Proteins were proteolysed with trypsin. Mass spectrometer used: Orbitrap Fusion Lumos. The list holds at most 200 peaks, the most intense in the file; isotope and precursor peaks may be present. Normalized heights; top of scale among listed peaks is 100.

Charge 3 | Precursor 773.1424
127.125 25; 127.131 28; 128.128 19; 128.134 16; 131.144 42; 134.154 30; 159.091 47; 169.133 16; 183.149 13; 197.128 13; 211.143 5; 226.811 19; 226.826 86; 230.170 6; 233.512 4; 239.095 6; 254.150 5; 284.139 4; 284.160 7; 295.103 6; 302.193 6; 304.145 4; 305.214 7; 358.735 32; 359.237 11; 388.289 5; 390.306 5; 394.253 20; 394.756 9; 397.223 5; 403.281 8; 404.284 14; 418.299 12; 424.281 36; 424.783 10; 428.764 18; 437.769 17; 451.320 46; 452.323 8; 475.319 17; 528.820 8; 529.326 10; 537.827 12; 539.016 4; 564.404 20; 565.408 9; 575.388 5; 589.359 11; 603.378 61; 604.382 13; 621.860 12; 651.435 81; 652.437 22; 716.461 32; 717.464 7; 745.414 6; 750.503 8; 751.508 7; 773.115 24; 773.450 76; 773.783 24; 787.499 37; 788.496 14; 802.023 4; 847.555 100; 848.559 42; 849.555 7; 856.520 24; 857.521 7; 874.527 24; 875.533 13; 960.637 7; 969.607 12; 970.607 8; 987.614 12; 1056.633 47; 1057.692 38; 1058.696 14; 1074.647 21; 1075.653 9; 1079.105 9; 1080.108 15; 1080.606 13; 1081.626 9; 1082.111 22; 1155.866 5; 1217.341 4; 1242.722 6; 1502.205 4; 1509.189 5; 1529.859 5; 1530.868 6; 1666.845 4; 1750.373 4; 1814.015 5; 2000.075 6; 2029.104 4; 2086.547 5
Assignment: [TMTpro]-VAQLASLSWPIPVSLK[TMTpro]
Certainty: 99%
Other possibilities: none close
Precursor error: -0.5 ppm
Bonds covered: 15 of 15
Residues the ladder does not order: none
Fragment matches: 127.125 reporter ion | 127.131 reporter ion | 128.128 reporter ion | 128.134 reporter ion | 131.144 reporter ion | 134.154 reporter ion | 159.091 W immonium | 169.133 int. PV-CO | 183.149 int. PI-CO | 197.128 int. PV | 211.143 int. PI | 284.139 int. WP | 284.160 int. PVS | 305.214 tag ion | 397.223 int. WPI | 404.284 b1+ | 424.281 y5++ | 424.783 y5++ isotope | 451.320 y1+ | 452.323 y1+ isotope | 475.319 b2+ | 564.404 y2+ | 565.408 y2+ isotope | 575.388 a3+ | 603.378 b3+ | 604.382 b3+ isotope | 651.435 y3+ | 652.437 y3+ isotope | 716.461 b4+ | 717.464 b4+ isotope | 750.503 y4+ | 751.508 y4+ isotope | 787.499 b5+ | 788.496 b5+ isotope | 847.555 y5+ | 848.559 y5+ isotope | 849.555 y5+ 2nd isotope | 856.520 b6-H2O+ | 857.521 b6-H2O+ isotope | 874.527 b6+ | 875.533 b6+ isotope | 960.637 y6+ | 969.607 b7-H2O+ | 970.607 b7-H2O+ isotope | 987.614 b7+ | 1056.633 b8-H2O+ | 1057.692 y7+ | 1058.696 y7+ isotope | 1074.647 b8+ | 1075.653 b8+ isotope | 1242.722 b9-H2O+